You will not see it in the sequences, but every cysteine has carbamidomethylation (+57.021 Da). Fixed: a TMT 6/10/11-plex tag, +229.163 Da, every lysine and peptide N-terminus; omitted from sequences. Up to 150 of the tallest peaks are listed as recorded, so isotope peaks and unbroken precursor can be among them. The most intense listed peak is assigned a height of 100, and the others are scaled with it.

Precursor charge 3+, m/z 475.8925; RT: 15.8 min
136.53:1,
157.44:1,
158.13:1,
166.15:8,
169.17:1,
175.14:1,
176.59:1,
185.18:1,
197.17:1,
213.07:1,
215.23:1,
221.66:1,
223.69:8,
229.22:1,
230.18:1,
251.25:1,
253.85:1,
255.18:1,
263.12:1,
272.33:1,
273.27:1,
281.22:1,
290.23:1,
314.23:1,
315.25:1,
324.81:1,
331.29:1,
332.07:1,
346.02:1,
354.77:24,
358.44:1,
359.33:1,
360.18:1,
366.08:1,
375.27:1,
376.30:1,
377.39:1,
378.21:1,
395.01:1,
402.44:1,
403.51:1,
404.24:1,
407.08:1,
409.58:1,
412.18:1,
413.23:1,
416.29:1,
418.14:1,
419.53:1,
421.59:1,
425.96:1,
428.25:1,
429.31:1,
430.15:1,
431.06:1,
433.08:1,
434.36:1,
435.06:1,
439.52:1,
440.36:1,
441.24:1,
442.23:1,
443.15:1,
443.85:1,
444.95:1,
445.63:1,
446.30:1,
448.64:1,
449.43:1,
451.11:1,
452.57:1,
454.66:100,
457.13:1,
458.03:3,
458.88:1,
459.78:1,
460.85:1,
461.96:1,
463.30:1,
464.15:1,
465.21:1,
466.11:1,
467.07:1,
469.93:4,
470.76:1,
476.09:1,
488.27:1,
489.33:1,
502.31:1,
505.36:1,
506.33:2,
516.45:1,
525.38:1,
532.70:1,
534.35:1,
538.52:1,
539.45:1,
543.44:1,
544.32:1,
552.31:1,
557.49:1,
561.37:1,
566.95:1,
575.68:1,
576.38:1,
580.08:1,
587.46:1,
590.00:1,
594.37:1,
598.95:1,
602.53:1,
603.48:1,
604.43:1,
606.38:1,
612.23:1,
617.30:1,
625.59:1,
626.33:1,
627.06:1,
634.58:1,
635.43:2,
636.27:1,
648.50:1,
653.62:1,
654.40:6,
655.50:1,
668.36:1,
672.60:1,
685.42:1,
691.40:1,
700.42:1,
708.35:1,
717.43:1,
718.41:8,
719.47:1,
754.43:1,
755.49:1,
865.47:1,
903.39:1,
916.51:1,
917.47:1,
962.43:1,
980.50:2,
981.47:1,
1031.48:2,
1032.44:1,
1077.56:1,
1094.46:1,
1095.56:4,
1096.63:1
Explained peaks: 166.15 (y2²⁺ +RR); 223.69 (y3²⁺ +D); 354.77 (y5²⁺ +FD); 718.41 (b4); 1095.56 (b7 +FDD); 469.93 (parent-H2O³⁺); 719.47 (b4 iso1); 1096.63 (b7 iso1)
Match: EM(+15.99)PDFDDRR (99%)
Error: -0.0 ppm; Explained intensity: 27%; Protein: Dedicator of cytokinesis protein 2 (DOCK2, Q92608); Taxon: Homo sapiens; Measured neutral mass: 1424.656 Da

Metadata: The material is from Homo sapiens. Experimental condition: run type: fraction series; strain: Jurkat; material: cells; health: T-cell acute lymphoblastic leukemia cell line; time: 4 hours; tmt channels: vehicle (DMSO) x3, ALV1 1 µM, ALV2 1 µM; fraction: 16. Proteolytic enzyme: trypsin. The instrument in this experiment was Orbitrap Fusion Lumos; ions were fragmented by CID. Fragments were measured at unit resolution, so match them within 0.5 m/z.